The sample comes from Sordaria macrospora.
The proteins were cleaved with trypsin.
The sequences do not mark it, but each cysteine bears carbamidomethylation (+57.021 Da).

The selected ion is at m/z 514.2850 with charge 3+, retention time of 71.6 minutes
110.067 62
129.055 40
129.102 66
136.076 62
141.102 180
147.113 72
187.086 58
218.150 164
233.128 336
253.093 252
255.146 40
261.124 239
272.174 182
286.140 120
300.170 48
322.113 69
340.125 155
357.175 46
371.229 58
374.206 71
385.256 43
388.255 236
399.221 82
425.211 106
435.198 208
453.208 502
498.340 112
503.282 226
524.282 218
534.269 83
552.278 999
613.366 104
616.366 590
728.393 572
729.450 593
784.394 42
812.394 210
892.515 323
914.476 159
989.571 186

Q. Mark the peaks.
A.
ion	m/z
y1 +K	147.113
y2 +A	218.150
y4 +GI	388.255
y5 +D	503.282
y6 +L	616.366
y7 +I	729.450
y8 +Y	892.515
y9 +P	989.571
b2 +HD	253.093
b3 +S	340.125
b4 +L	453.208
b5 +V	552.278
b7 +PY	812.394
y1-18	129.102
y4-17	371.229
y6-17(2+)	300.170
b3-18	322.113
b4-18	435.198
b5-18	534.269
a4	425.211
a5	524.282
a7	784.394
internal PY-28	233.128
internal PY	261.124
internal LDG	286.140
internal DGIA	357.175
internal PYI	374.206
internal ILDG	399.221
Y immonium	136.076

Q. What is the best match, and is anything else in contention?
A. HDSLVPYILDGIAK (99%)

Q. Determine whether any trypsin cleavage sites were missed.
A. It has none.

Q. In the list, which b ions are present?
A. b2, b3, b4, b5 and b7.

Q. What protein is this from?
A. U-box domain-containing protein (SMACR_04077, A0A8S8ZK50), residues 258 to 271.